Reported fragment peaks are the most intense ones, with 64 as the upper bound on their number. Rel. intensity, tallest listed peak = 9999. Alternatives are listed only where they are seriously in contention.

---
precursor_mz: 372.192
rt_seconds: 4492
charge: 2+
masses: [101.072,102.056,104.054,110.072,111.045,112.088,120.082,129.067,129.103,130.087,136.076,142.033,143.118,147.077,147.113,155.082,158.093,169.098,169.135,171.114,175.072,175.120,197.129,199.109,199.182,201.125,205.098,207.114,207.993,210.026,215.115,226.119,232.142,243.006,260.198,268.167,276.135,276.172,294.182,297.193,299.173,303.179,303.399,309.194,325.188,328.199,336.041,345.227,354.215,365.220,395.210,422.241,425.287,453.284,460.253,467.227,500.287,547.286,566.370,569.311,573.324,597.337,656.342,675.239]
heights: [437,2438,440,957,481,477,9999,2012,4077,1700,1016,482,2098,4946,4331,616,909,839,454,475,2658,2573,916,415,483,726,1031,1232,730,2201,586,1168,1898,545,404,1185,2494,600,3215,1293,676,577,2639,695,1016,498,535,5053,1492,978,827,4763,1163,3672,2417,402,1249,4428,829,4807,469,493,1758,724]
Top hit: SSFGAFK
Reliability: 99%
PTMs: none; Molecular formula: C35H50N8O10; Monoisotopic mass: 742.3650 Da; Matched intensity: 43%; Backbone bonds with an ion: 6 of 6; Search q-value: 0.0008; Source protein: ATP synthase subunit d, mitochondrial (ATPsynD, Q24251); Residues: 26-32; Taxon: Drosophila melanogaster; Measured neutral mass: 742.369 Da
Peak identities: imm. F (120.08); y1-H2O (129.10); y1-NH3 (130.09); a2 (147.08); y1 (147.11); b2 (175.07); int. FGA (276.14); y2-H2O (276.17); y2 (294.18); y3 (365.22); y4 (422.24); y5 (569.31); y6 (656.34)
Likely also present: KGPAVLSNLGR (3+), giving y1 (175.12); y2 (232.14); y3 (345.23); b4 (354.22); b5 (453.28); b6 (566.37)

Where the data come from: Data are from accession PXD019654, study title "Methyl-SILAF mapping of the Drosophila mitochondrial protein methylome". Sample organism: Drosophila melanogaster. The proteins had been digested by trypsin. Fragmented by HCD.